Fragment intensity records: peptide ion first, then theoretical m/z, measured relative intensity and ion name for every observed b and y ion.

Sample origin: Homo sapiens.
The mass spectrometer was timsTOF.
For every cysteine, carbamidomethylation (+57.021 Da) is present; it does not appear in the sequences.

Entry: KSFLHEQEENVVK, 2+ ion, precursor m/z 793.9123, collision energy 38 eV
246.181	73	y(2)
345.250	67	y(3)
363.203	55	b(3)
459.293	37	y(4)
476.287	67	b(4)
588.335	65	y(5)
613.346	47	b(5)
717.378	100	y(6)
742.388	41	b(6)
845.436	54	y(7)
870.447	43	b(7)
974.479	84	y(8)
999.489	76	b(8)
1111.538	62	y(9)
1128.532	60	b(9)
1224.622	60	y(10)
1242.575	43	b(10)
1341.643	60	b(11)

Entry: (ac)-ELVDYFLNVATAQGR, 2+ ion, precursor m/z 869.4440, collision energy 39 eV
285.145	42	b(2)
360.199	87	y(3)
384.213	76	b(3)
499.240	85	b(4)
603.321	95	y(6)
662.303	67	b(5)
702.389	37	y(7)
809.372	26	b(6)
816.432	60	y(8)
1076.585	100	y(10)
1354.675	54	y(12)

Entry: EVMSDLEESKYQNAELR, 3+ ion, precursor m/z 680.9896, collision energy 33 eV
360.159	63	b(3)
417.246	58	y(3)
447.191	85	b(4)
488.283	66	y(4)
511.275	84	y(8)(2+)
554.791	47	y(9)(2+)
562.218	42	b(5)
602.326	66	y(5)
619.312	59	y(10)(2+)
683.833	63	y(11)(2+)
730.384	100	y(6)
740.376	69	y(12)(2+)
797.889	91	y(13)(2+)
841.405	76	y(14)(2+)
893.448	28	y(7)
906.925	74	y(15)(2+)
1021.543	85	y(8)
1108.575	22	y(9)
1237.617	64	y(10)

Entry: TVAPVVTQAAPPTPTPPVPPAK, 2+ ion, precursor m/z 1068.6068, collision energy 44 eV
272.160	98	b(3)
369.213	94	b(4)
412.255	78	y(4)
567.350	85	b(6)
668.398	72	b(7)
705.429	83	y(7)
796.456	54	b(8)
867.493	100	b(9)
903.530	59	y(9)
938.531	52	b(10)
1101.630	52	y(11)
1198.683	43	y(12)
1269.720	77	y(13)
1340.757	99	y(14)
1431.784	31	b(15)
1569.864	78	y(16)
1668.932	54	y(17)

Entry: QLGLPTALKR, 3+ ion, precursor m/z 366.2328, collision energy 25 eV
303.214	23	y(2)
343.221	43	y(6)(2+)
416.298	27	y(3)
428.274	54	y(8)(2+)
487.335	61	y(4)
588.383	100	y(5)
685.436	34	y(6)
798.520	22	y(7)
855.541	21	y(8)

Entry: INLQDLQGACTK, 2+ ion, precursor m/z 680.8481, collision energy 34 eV
228.134	53	b(2)
248.160	31	y(2)
341.218	34	b(3)
408.191	34	y(3)
479.228	61	y(4)
536.250	21	y(5)
584.304	23	b(5)
664.308	100	y(6)
697.388	26	b(6)
777.392	26	y(7)
892.419	37	y(8)
953.505	27	b(9)
1020.478	35	y(9)
1113.536	18	b(10)
1133.562	30	y(10)
1214.583	39	b(11)
1247.605	18	y(11)